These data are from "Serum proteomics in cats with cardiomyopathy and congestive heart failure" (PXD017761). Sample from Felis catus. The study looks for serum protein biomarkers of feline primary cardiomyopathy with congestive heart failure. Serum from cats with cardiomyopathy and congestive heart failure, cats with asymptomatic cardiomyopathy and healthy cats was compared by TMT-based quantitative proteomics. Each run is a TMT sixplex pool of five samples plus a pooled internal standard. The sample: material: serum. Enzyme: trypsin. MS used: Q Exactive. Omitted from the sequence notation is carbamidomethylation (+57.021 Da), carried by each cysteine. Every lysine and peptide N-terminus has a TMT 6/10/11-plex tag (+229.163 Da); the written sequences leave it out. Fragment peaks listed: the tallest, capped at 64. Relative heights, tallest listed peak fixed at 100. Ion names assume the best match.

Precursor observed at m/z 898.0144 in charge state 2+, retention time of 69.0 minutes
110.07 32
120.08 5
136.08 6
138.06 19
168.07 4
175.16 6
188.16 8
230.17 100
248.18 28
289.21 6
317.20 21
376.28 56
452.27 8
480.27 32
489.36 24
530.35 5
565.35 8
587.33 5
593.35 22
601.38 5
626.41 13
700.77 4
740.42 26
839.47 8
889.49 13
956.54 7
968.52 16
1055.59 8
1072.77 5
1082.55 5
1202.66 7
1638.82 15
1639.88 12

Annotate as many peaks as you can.
376.28: y1 +K
489.36: y2 +I
626.41: y3 +H
956.54: y6 +ENS
1055.59: y7 +V
1202.66: y8 +F
317.20: b1 +S
480.27: b2 +Y
593.35: b3 +I
740.42: b4 +F
839.47: b5 +V
968.52: b6 +E
289.21: a1
452.27: a2
565.35: a3
889.49: prec-NH3++
110.07: H immonium
120.08: F immonium
136.08: Y immonium
230.17: whole tag

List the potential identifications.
{"SYIFVENSHIK": 0.99}